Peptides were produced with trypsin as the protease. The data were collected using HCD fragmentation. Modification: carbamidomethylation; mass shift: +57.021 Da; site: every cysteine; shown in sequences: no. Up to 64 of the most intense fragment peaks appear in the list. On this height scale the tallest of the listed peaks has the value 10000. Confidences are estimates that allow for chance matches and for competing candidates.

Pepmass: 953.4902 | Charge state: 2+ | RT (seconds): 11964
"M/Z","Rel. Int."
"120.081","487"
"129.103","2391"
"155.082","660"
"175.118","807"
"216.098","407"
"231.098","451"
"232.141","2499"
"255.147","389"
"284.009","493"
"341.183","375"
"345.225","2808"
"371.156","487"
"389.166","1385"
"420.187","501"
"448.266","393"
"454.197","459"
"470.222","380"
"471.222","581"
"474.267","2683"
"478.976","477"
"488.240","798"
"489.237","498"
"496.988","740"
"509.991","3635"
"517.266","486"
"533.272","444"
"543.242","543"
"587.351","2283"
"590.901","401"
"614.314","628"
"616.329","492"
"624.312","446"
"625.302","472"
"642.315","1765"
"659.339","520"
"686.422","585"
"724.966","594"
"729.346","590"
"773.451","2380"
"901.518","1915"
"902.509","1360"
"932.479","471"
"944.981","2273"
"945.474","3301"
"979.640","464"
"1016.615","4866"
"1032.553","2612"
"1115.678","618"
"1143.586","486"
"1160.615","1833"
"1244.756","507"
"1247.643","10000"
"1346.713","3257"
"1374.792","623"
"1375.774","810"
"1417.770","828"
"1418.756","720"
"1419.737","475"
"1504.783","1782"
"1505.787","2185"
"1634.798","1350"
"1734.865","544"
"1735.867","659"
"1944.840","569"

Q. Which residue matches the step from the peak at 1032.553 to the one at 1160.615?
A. The gap equals 128.062 and corresponds to glutamine (Q), which has a residue mass of 128.059.

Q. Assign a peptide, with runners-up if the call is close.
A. [+43.0058]-KTESAVSQMQSVIELGR
Match probability: 99%
Not ruled out: n/a

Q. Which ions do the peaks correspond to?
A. y1 at 175.12 | y2 at 232.14 | y3 at 345.23 | y4 at 474.27 | y5 at 587.35 | y6 at 686.42 | y7 at 773.45 | y8 at 901.52 | y9 at 1032.55 | y10 at 1160.62 | y11 at 1247.64 | y12 at 1346.71 | y13 at 1417.77 | y14 at 1504.78 | y16 at 1734.87 | b4 at 489.24 | b6 at 659.34 | y10-NH3 at 1143.59 | b2-H2O at 255.15 | b4-H2O at 471.22 | b5-NH3 at 543.24 | b6-NH3 at 642.32 | b7-NH3 at 729.35 | p-NH3 2+ at 944.98 | internal SQ at 216.10 | internal TE at 231.10 | internal TESA at 389.17 | y14 isotope at 1505.79 | y16 isotope at 1735.87

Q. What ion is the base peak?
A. Peak at m/z 1247.643, assigned y11: the last 11 residues (SQMQSVIELGR), charge 1+.

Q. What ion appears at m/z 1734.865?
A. m/z: 1734.865 | Ion: y16 | Description: the last 16 residues (TESAVSQMQSVIELGR), charge 1+